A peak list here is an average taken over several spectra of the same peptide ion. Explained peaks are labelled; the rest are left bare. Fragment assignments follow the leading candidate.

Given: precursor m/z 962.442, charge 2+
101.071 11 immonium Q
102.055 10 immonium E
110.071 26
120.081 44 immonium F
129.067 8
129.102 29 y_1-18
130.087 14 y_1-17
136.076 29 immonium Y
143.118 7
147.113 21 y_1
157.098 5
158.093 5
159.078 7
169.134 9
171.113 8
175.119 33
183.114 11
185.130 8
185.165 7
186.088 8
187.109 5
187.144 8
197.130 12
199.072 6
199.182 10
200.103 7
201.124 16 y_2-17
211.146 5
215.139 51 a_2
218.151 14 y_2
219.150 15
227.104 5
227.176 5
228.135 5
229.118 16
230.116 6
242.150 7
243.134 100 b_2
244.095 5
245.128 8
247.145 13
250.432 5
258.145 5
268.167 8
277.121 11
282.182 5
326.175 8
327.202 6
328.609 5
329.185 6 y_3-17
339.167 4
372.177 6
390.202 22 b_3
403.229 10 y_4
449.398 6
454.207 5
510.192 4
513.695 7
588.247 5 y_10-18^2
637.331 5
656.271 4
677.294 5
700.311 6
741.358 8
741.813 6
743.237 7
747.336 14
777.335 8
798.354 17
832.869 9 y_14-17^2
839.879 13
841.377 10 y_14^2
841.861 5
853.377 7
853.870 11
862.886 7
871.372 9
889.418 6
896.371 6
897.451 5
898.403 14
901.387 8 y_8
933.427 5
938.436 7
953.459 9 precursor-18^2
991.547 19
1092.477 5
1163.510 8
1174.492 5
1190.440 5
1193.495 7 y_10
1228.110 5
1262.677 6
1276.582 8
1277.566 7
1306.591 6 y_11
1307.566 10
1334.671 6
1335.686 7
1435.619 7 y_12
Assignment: IEFVEIYEPFSEGQAK + a potassium ion in place of a proton (+37.956 Da) (site open)
Match probability: 99%
Not ruled out: none
Source protein: Glutamate synthase [NADPH] small chain (gltD, P09832)
Location: 26-41
Taxon: Escherichia coli

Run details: The sample was sourced from Escherichia coli. The fragments were produced by HCD.